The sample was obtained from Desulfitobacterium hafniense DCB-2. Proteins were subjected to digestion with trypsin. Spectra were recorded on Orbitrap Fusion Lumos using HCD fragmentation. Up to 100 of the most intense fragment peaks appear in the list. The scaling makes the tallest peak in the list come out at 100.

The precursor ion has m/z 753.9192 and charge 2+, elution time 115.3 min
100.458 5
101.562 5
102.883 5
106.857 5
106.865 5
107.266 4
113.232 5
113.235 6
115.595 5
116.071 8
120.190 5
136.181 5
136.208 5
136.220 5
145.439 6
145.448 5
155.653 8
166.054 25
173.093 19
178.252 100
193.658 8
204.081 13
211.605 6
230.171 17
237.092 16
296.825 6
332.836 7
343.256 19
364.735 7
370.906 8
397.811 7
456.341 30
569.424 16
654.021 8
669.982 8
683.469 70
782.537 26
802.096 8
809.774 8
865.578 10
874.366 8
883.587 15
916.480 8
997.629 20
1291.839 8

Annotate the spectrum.
166.054: y1+
173.093: y2-CH4SO+
230.171: whole tag
237.092: y2+
343.256: b1+
456.341: b2+
569.424: b3+
683.469: b4+
782.537: b5+
865.578: b6-H2O+
883.587: b6+
997.629: b7+

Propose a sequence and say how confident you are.
1. (tmt)-LIINVTNLC(cam)AM(ox), 99%

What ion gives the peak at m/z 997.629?
That peak, m/z 997.629, is b7+: the first 7 residues (LIINVTN), charge 1+.

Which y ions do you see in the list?
y1 and y2.